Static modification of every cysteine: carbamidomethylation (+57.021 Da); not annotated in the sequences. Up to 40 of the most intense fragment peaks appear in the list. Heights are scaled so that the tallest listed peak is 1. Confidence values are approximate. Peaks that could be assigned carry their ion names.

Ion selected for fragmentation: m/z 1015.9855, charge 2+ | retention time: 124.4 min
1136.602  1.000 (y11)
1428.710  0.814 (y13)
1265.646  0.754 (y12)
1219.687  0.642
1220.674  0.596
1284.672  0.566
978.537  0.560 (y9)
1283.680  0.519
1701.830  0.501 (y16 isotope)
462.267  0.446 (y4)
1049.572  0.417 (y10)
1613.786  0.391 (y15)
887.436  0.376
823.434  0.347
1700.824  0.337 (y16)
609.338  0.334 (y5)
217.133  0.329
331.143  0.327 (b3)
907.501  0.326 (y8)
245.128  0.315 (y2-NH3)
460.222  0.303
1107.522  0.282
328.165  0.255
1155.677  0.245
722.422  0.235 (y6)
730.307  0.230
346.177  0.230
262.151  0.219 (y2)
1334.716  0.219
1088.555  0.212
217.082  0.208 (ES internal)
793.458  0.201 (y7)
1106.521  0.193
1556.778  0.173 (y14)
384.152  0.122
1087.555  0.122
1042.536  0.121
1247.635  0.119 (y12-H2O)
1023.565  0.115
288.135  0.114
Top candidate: MAQSGQYESAANALFSLSR
Probability: 99%
Other candidates: none
Monoisotopic mass: 2029.9527 Da
Precursor mass error: +1.8 ppm
Share of listed intensity explained: 56%
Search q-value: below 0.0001
Protein's organism: Bdellovibrio bacteriovorus
Residues the ladder does not order: M1-Q3, S16-L17, S18-R19

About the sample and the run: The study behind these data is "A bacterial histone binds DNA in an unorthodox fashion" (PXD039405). Sample conditions: organism: Bdellovibrio bacteriovorus; material: cells; extract: whole cell extract; method: Q Exactive, HCD, 120 min gradient. The digestion used trypsin. Dissociation method: HCD.